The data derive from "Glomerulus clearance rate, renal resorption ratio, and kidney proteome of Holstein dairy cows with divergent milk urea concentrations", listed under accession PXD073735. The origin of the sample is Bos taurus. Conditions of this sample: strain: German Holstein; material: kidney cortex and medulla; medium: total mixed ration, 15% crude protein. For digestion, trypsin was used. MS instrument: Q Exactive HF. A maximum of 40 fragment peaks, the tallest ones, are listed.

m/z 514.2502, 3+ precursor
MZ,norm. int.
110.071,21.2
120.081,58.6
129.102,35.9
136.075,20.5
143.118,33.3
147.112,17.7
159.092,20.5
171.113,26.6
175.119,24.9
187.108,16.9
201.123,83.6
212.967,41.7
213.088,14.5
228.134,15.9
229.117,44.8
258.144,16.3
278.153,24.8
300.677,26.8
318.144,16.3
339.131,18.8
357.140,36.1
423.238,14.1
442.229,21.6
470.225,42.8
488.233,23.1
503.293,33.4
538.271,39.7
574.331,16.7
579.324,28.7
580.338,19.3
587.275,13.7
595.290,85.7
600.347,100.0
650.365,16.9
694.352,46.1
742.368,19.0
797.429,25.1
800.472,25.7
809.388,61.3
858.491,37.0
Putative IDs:
* ETSGLMLDVGPYMK 0.99
Mods: none
Formula: C67H109N15O22S2
Calculated mass: 1539.7313 Da
Explained intensity: 37%
Bond coverage: 7 of 13
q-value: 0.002
Neutral mass: 1539.729 Da
Marked peaks:
| m/z | ion |
|---|---|
| 147.112 | y_1 |
| 278.153 | y_2 |
| 538.271 | y_4 |
| 595.290 | y_5 |
| 694.352 | y_6 |
| 809.388 | y_7 |
| 488.233 | b_5 |
| 129.102 | y_1-H2O |
| 213.088 | b_2-H2O |
| 357.140 | b_4-H2O |
| 470.225 | b_5-H2O |
| 258.144 | int SGL |
| 318.144 | int GPY |
| 136.075 | imm(Y) |